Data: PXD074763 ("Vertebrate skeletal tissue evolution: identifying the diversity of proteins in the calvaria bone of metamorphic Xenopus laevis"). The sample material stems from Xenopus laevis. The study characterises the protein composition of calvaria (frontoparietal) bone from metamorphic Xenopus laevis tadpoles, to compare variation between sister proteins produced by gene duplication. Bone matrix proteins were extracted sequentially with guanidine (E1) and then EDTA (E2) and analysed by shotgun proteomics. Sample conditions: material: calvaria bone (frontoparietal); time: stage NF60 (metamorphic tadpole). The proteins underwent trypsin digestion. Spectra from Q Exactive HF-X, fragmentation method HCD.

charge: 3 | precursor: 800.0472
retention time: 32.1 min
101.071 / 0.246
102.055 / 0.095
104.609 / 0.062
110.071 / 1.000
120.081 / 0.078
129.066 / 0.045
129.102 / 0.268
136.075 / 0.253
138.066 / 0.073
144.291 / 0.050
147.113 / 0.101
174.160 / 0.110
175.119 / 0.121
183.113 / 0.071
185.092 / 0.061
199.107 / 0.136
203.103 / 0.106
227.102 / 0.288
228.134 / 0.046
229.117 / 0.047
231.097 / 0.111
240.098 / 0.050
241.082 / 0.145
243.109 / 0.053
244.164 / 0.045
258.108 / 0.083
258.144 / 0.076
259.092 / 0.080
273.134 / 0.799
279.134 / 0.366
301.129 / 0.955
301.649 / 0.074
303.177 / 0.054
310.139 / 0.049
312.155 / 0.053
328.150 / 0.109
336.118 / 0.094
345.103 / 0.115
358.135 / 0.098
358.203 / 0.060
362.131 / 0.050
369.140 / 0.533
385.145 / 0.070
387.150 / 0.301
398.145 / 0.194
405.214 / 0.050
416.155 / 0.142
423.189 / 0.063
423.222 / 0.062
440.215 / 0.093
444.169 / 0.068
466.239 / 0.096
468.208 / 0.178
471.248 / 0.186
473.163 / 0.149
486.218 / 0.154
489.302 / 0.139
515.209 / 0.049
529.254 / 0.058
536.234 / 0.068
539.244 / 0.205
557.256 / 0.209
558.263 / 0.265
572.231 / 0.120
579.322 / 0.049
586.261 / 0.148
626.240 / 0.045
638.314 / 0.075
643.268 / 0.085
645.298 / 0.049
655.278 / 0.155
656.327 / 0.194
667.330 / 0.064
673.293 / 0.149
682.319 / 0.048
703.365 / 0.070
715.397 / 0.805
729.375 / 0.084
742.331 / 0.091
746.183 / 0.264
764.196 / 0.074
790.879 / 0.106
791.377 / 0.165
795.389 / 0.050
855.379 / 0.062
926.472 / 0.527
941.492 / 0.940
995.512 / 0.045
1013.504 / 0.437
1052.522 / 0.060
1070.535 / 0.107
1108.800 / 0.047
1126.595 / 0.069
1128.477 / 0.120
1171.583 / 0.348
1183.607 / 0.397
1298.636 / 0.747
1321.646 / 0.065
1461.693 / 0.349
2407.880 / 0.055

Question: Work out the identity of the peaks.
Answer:
* 101.071 = Q immonium
* 102.055 = a1
* 129.102 = y1-H2O
* 147.113 = y1
* 231.097 = a2
* 241.082 = b2-H2O
* 258.144 = y2-NH3
* 259.092 = b2
* 310.139 = internal TEP-H2O
* 328.150 = internal TEP
* 345.103 = internal DDN
* 358.135 = internal DNQ
* 358.203 = y6 2+
* 369.140 = b3-H2O
* 387.150 = b3
* 444.169 = internal VDDN
* 468.208 = b4-H2O
* 471.248 = y8 2+
* 473.163 = internal DDNQ
* 486.218 = b4
* 489.302 = y4
* 539.244 = b5-H2O
* 557.256 = b5
* 638.314 = b6-H2O
* 656.327 = b6
* 667.330 = internal PEPETL
* 715.397 = y6
* 941.492 = y8
* 1052.522 = y9-H2O
* 1070.535 = y9
* 1128.477 = b10
* 1171.583 = y10

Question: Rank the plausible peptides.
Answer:
#1 EEQVAVDDNQVTEPEPETLQK [secure]

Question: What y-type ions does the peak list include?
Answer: y1, y4, y6, y8, y9 and y10.

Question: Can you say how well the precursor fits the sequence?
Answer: Referenced to the computed m/z of 800.0467, the error is +0.6 ppm.

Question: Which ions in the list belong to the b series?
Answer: b2, b3, b4, b5, b6 and b10.